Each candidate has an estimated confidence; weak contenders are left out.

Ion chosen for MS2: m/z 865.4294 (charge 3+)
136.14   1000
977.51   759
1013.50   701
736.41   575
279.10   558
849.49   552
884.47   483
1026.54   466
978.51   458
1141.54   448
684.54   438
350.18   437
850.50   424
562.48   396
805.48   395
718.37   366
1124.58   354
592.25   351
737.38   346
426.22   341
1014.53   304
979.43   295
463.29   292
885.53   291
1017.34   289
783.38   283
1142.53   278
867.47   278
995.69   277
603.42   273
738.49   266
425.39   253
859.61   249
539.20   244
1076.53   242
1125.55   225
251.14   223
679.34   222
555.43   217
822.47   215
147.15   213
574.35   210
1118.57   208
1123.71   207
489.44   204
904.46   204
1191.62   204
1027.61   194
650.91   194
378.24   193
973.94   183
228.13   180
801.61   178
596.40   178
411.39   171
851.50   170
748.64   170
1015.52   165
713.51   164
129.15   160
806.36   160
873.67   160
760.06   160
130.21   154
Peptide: (+27.99)-LHALESGIQVDYVQETVEEHAAK
Match confidence: probable, 85%
Other contenders: none of these (unlikely, 15%)
Explained intensity: 65%
Cleavages seen: 17 of 22
Peak assignments: 129.15 = y1-H2O | 136.14 = immonium Y | 147.15 = y1 | 251.14 = a2 | 279.10 = b2 | 350.18 = b3 | 425.39 = b8++ | 426.22 = y4 | 463.29 = b4 | 489.44 = b9++ | 555.43 = y5 | 574.35 = b5-H2O | 592.25 = b5 | 596.40 = b11++ | 679.34 = b6 | 718.37 = b7-H2O or b13-H2O++ | 736.41 = b7 | 737.38 = b7 M+1 | 760.06 = y13++ | 783.38 = y7 | 849.49 = b8 | 859.61 = precursor-H2O+++ | 867.47 = y8-NH3 | 873.67 = y15++ | 884.47 = y8 | 885.53 = y8 M+1 | 977.51 = b9 | 978.51 = b9 M+1 | 1013.50 = y9 | 1014.53 = y9 M+1 | 1076.53 = b10 | 1124.58 = y10-NH3 | 1125.55 = y10-NH3 M+1 | 1141.54 = y10 | 1142.53 = y10 M+1 | 1191.62 = b11

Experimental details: Cleavage enzyme: trypsin. Mass spectrometer: Orbitrap Fusion. Fragmentation method: HCD. Fragments were measured at unit resolution, so match them within 0.5 m/z.